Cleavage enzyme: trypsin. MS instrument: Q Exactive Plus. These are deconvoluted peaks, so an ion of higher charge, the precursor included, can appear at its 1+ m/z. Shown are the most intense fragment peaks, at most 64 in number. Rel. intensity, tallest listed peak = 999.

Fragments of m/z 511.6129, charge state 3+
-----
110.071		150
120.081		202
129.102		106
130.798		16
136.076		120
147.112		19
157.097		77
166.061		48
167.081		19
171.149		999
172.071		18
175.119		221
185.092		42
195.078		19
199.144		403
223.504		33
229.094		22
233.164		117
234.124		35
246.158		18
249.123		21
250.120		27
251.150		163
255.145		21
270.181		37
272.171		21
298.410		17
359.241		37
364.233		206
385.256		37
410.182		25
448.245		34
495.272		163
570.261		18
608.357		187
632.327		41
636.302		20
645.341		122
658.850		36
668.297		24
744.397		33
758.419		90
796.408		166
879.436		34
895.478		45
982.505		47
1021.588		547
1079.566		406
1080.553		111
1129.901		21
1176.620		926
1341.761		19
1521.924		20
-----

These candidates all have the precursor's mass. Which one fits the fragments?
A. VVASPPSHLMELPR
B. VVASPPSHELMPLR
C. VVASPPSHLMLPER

A, namely VVASPPSHLMELPR. For the b and y ions, the match counts are 13 for A, 11 for B and 11 for C.

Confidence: secure
Explained peaks:
mz,ion
110.071,imm. H
157.097,SP-CO internal
167.081,SP-H2O internal
171.149,a2
175.119,y1
185.092,SP internal
199.144,b2
251.150,HL internal
255.145,y2-NH3
270.181,b3
272.171,y2
385.256,y3
448.245,y7²⁺
632.327,y11²⁺
645.341,y5
658.850,y12-H2O²⁺
758.419,y6
895.478,y7
982.505,y8
1079.566,y9
1176.620,y10